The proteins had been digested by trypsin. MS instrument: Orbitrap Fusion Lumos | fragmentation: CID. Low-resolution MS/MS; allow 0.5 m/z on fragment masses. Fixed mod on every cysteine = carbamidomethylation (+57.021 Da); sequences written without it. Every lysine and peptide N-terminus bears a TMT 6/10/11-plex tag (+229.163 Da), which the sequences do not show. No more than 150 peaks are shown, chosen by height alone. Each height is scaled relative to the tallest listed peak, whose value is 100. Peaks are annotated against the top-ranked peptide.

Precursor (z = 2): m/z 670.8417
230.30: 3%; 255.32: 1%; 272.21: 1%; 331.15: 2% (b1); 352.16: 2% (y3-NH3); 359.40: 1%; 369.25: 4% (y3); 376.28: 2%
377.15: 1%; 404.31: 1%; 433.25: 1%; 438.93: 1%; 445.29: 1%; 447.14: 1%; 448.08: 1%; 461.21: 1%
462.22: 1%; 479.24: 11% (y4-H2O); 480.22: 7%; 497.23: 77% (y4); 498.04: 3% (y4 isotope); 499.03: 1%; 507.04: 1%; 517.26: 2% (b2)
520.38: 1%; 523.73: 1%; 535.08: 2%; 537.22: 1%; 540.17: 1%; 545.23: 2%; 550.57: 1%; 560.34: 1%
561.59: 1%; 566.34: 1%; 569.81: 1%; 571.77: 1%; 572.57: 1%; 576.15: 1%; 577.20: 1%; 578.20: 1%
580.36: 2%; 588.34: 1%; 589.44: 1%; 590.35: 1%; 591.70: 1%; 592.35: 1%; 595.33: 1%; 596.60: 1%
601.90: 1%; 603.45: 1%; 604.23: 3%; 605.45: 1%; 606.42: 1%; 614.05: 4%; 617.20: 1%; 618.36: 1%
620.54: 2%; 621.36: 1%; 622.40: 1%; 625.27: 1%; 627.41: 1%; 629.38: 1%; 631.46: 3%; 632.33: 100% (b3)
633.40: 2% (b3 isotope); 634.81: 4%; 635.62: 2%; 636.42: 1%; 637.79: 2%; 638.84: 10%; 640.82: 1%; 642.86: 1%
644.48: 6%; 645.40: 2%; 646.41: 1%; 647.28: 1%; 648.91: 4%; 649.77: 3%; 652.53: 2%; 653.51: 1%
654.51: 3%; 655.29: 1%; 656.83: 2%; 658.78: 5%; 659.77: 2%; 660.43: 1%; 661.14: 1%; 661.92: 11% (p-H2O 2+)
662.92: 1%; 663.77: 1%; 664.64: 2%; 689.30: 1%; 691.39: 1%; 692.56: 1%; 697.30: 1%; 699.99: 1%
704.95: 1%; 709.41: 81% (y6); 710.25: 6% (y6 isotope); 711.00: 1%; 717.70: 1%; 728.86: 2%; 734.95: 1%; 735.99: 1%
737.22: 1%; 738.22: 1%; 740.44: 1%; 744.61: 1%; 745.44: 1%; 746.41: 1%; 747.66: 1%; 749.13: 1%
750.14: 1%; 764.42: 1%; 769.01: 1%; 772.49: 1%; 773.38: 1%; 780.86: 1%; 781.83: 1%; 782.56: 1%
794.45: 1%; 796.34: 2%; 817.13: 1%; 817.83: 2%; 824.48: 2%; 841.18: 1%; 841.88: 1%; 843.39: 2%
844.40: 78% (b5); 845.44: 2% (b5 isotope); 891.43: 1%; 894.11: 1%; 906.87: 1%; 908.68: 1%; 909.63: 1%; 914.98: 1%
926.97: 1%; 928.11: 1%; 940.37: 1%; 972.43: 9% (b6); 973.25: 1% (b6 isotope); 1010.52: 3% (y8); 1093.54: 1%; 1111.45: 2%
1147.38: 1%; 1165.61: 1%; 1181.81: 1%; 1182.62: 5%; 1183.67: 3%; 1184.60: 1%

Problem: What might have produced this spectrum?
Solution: TWDPDQPPR, 99%

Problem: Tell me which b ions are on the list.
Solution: b1, b2, b3, b5 and b6.